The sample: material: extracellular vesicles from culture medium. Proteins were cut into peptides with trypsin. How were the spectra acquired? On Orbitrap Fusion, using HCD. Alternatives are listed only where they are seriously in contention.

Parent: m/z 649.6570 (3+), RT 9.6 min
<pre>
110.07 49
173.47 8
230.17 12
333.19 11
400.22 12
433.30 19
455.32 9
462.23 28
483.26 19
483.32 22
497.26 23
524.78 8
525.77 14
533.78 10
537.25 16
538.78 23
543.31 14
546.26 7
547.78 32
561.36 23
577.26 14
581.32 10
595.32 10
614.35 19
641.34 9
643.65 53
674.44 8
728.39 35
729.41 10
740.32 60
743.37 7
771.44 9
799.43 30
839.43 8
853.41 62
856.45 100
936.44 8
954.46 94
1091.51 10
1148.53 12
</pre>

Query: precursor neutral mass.
1945.949 Da [(m/z − 1.00728) × 3].

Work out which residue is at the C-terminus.
Residue: arginine (R).

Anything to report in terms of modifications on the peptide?
Yes, record a TMT 6/10/11-plex tag on the N-terminus.

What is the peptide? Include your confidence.
1) (tmt)-AQGGANAGHTIYDETGR	firm, 99%

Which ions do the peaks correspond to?
333.19 -> y3 +TGR, 462.23 -> y4 +E, 577.26 -> y5 +D, 740.32 -> y6 +Y, 853.41 -> y7 +I, 954.46 -> y8 +T, 1091.51 -> y9 +H, 546.26 -> y9²⁺, 1148.53 -> y10 +G, 543.31 -> b4, 614.35 -> b5 +A, 728.39 -> b6 +N, 799.43 -> b7 +A, 856.45 -> b8 +G, 497.26 -> b9²⁺ +H, 547.78 -> b10²⁺ +T, 743.37 -> b13²⁺ +IYD, 936.44 -> y8-H2O, 537.25 -> y9-H2O²⁺, 839.43 -> b8-NH3, 538.78 -> b10-H2O²⁺, 595.32 -> b11-H2O²⁺, 771.44 -> a7, 643.65 -> parent-H2O³⁺, 110.07 -> immonium H, 230.17 -> intact tag